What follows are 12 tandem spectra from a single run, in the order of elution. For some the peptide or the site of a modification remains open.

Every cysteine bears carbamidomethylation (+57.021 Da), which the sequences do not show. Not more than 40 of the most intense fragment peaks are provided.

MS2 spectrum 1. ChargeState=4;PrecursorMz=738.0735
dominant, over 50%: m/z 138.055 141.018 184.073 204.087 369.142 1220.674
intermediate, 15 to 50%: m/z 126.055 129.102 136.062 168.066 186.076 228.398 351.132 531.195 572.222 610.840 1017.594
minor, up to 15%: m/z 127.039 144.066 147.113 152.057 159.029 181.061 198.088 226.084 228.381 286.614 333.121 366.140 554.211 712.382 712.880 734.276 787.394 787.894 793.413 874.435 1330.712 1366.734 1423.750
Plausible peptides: unknown
Observed mass: 2948.265 Da

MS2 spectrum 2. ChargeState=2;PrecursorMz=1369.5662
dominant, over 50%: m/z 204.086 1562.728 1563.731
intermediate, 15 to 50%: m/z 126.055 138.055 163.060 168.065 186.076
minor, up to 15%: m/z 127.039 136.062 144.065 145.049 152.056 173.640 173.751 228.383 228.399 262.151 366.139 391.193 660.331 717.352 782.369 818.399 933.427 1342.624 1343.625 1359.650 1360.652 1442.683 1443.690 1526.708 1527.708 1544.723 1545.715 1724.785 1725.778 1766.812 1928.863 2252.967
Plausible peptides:
- ALQN[Glycan:HexNAc2Hex6]DTGPATESR | strong
Elemental formula: C106H176N20O63
Theoretical neutral mass: 2737.1183 Da
Bonds covered: 6 of 12
Protein match: Aspartyl/asparaginyl beta-hydroxylase isoform X1 (LOC126911520, A0A9R0DXA3)
Protein's organism: Spodoptera frugiperda
Observed mass: 2737.118 Da
Order taken from the database: A1-N4, P8-T10, S12-R13
Fragment assignments:
262.151	y2+ +SR
391.193	y3+ +E
660.331	y6+ +PAT
717.352	y7+ +G
818.399	y8+ +T
933.427	y9+ +D
138.055	oxonium HexNAc fragment
144.065	oxonium HexNAc fragment
168.065	oxonium HexNAc-2H2O
186.076	oxonium HexNAc-H2O
204.086	oxonium HexNAc
366.139	oxonium HexHexNAc
1359.650	Y0+
1562.728	Y1+
1360.652	Y0+ 13C
1563.731	Y1+ 13C

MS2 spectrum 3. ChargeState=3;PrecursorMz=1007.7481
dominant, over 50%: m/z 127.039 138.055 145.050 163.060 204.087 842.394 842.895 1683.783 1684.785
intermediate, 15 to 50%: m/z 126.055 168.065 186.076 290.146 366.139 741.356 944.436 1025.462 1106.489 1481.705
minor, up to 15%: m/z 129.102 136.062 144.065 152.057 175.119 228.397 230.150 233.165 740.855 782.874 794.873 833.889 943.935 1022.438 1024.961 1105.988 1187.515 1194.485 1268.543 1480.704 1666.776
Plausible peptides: no reliable match
Observed mass: 3020.222 Da

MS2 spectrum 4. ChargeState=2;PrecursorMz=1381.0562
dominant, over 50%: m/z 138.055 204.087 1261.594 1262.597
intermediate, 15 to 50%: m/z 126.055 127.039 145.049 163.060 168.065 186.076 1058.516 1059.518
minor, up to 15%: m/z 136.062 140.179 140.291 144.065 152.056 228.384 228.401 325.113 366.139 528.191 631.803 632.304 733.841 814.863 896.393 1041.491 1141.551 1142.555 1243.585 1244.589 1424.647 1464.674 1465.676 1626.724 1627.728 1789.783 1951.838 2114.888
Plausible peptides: no confident match
Observed mass: 2760.098 Da

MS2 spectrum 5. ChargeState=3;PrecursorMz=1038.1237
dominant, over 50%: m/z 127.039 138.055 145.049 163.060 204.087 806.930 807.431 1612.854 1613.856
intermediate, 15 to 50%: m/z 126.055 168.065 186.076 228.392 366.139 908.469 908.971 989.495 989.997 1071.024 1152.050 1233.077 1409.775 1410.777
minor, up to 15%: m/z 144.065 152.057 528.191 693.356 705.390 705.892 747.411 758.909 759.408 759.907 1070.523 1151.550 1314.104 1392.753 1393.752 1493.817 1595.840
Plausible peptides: no confident match
Observed mass: 3111.349 Da

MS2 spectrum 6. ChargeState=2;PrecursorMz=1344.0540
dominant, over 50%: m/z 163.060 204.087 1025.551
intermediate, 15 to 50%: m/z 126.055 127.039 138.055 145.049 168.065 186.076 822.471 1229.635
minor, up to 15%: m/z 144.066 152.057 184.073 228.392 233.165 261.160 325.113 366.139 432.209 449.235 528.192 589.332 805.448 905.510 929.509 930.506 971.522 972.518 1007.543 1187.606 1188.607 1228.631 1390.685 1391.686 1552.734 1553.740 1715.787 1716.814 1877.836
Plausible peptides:
- LFLN[Glycan:HexNAc2Hex9]TSK | strong
Elemental formula: C108H179N11O66
Theoretical neutral mass: 2686.0989 Da
Bonds covered: 3 of 6
Observed mass: 2686.093 Da
Order taken from the database: L1-F2, N4-T5, S6-K7
Fragment assignments:
449.235	y4+
261.160	b2+ +LF
589.332	b5+ +LNT
432.209	y4-NH3+
233.165	a2+
138.055	oxonium HexNAc fragment
144.066	oxonium HexNAc fragment
168.065	oxonium HexNAc-2H2O
186.076	oxonium HexNAc-H2O
204.087	oxonium HexNAc
366.139	oxonium HexHexNAc
528.192	oxonium Hex2HexNAc
822.471	Y0+
1025.551	Y1+
1228.631	Y2+
1390.685	Y3+
1552.734	Y4+
1229.635	Y2+ 13C
1391.686	Y3+ 13C

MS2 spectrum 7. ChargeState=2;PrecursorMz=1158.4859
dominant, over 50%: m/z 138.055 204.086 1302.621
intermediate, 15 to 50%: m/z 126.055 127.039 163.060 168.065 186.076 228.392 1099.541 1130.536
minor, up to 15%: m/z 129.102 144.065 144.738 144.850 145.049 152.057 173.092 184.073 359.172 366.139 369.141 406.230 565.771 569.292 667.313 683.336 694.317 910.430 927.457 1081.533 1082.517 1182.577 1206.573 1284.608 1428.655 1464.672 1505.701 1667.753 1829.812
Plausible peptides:
- ATPFN[Glycan:HexNAc2Hex5]YTTGK | strong
Elemental formula: C96H150N14O51
Theoretical neutral mass: 2314.9574 Da
Bonds covered: 4 of 9
Observed mass: 2314.957 Da
Order taken from the database: A1-T2, P3-F4, T7-K10
Fragment assignments:
406.230	y4+
569.292	y5+ +Y
683.336	y6+ +N
927.457	y8+ +PF
173.092	b2+ +AT
694.317	b6+
129.102	y1-H2O+
910.430	y8-NH3+
138.055	oxonium HexNAc fragment
144.065	oxonium HexNAc fragment
168.065	oxonium HexNAc-2H2O
186.076	oxonium HexNAc-H2O
204.086	oxonium HexNAc
366.139	oxonium HexHexNAc
1099.541	Y0+
1302.621	Y1+
1505.701	Y2+
1667.753	Y3+
1829.812	Y4+
359.172	internal PFN

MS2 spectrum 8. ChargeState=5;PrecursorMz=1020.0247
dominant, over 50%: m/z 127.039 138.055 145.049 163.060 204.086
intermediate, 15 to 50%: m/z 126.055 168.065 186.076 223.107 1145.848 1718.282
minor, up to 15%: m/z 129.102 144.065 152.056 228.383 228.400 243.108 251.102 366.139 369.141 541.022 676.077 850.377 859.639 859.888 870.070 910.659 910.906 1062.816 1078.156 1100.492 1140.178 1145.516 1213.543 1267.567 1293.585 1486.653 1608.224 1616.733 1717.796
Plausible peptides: unknown
Observed mass: 5095.087 Da

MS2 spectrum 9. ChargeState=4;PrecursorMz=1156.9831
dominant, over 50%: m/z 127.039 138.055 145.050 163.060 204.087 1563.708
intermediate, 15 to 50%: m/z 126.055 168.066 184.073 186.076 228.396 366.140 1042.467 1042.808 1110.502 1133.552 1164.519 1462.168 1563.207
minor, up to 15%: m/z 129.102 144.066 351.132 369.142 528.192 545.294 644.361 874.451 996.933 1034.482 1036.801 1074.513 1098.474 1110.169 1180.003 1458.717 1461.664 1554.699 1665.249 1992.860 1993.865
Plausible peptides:
- KTLSDVTECVPIDNFGCDGHEN[Glycan:HexNAc2Hex8]STVK | strong
Elemental formula: C185H298N36O96S2
Theoretical neutral mass: 4623.8985 Da
Bonds covered: 6 of 25
Observed mass: 4623.903 Da
Order taken from the database: K1-D5, T7-E8, P11-D13, N14-K26
Fragment assignments:
545.294	b5+
644.361	b6+ +V
874.451	b8+ +TE
1034.482	b9+ +C
1133.552	b10+ +V
1458.717	b13+ +PID
129.102	y1-H2O+
138.055	oxonium HexNAc fragment
144.066	oxonium HexNAc fragment
168.066	oxonium HexNAc-2H2O
186.076	oxonium HexNAc-H2O
204.087	oxonium HexNAc
366.140	oxonium HexHexNAc
528.192	oxonium Hex2HexNAc
1042.467	Y1+++
1110.169	Y2+++
1461.664	Y0++
1563.207	Y1++
1042.808	Y1+++ 13C
1462.168	Y0++ 13C
1563.708	Y1++ 13C

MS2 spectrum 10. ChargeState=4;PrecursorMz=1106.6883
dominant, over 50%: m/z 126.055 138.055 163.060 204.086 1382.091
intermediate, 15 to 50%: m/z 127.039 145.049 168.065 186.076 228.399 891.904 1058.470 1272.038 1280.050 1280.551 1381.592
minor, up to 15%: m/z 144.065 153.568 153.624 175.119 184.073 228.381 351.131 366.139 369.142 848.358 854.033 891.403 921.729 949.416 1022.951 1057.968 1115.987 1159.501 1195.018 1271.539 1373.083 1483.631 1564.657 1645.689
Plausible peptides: none found
Observed mass: 4422.724 Da

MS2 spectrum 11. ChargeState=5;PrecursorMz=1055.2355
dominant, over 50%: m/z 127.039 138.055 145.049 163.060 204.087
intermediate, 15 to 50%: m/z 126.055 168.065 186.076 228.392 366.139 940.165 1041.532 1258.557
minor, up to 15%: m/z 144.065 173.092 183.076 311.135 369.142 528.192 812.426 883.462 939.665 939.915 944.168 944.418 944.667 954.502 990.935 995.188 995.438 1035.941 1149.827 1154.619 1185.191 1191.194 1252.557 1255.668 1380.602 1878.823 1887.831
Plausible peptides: unidentified
Observed mass: 5271.141 Da

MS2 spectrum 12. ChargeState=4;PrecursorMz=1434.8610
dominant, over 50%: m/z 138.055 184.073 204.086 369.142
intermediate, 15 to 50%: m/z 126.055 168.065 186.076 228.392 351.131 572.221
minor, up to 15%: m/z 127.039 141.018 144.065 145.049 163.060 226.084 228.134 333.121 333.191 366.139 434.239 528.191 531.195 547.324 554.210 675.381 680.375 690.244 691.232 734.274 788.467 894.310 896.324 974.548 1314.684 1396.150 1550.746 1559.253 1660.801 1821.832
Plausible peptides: unknown
Observed mass: 5735.415 Da

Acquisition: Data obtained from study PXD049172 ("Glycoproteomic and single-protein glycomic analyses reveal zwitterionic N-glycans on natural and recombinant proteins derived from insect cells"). Organisms in this study: Spodoptera frugiperda and Trichoplusia ni. Sample details: strain: Sf9; material: whole cell lysate; medium: IPL-41 medium without additives; time: 4 days; extract: tryptic glycopeptides, IP-HILIC enriched; fraction: IP-HILIC fraction 37. Enzymatic digestion was performed using trypsin. Data acquired on Orbitrap Exploris 480.